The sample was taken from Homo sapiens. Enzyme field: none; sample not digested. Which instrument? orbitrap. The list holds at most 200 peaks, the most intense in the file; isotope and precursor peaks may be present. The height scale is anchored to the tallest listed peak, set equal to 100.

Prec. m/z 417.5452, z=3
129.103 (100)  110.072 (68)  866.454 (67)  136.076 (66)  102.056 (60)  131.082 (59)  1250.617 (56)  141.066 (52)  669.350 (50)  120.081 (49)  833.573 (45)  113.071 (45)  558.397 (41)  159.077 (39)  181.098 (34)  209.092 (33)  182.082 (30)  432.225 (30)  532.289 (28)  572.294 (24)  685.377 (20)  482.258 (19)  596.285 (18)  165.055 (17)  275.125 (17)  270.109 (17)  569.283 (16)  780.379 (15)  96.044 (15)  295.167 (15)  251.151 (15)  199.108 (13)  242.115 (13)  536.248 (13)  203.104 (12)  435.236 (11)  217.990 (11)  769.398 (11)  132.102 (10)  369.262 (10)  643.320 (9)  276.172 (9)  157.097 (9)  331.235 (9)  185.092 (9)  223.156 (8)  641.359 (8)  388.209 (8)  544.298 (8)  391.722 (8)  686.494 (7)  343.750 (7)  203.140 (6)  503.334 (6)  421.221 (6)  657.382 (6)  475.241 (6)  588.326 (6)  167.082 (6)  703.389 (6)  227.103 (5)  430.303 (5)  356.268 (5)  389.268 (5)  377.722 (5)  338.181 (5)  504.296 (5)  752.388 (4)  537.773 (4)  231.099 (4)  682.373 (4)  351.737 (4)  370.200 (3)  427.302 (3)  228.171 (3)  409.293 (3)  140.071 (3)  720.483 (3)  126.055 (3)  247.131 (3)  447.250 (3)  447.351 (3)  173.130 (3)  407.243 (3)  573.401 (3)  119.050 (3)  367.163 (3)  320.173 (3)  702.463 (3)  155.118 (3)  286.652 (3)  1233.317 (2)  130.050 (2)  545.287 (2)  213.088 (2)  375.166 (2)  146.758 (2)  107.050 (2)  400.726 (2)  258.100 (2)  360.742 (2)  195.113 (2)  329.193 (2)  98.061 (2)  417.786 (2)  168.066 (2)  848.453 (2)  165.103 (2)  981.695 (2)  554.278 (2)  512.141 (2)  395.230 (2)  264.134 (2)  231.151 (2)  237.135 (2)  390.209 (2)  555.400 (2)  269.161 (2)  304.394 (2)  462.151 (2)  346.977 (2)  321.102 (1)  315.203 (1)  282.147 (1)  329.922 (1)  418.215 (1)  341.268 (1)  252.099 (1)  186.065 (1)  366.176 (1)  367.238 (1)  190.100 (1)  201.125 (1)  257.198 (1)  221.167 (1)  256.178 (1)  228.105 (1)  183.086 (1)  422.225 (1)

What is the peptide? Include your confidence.
GTEPPSLHHLY (prob. 99%)

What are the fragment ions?
y1+ +Y (182.08), y2+ +L (295.17), y3+ +H (432.23), y4+ +H (569.28), y5+ +L (682.37), y6+ +S (769.40), y7+ +P (866.45), y8++ +P (482.26), b2+ +GT (159.08), y9-H2O++ (537.77), b2-H2O+ (141.07), b3-H2O+ (270.11), b4-H2O+ (367.16), a2+ (131.08), p+ (1250.62), int. PPS-H2O (264.13), int. PPS (282.15), int. SLH-H2O (320.17), int. SLH (338.18), int. LHH (388.21), int. PPSL (395.23), int. PSLH (435.24), int. SLHH (475.24), int. PPSLH (532.29), int. PSLHH (572.29), int. PPSLHH (669.35), int. PSLHHL (685.38), immonium E (102.06), immonium H (110.07), immonium Y (136.08), y1+ iso1 (183.09)

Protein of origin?
Protein FAM234B (FAM234B, A2RU67), residues 513 to 523.

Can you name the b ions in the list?
b2.

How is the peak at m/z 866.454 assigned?
m/z 866.454 is labelled y7+, which refers to the last 7 residues (PSLHHLY), charge 1+.

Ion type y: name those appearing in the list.
y1, y2, y3, y4, y5, y6, y7 and y8.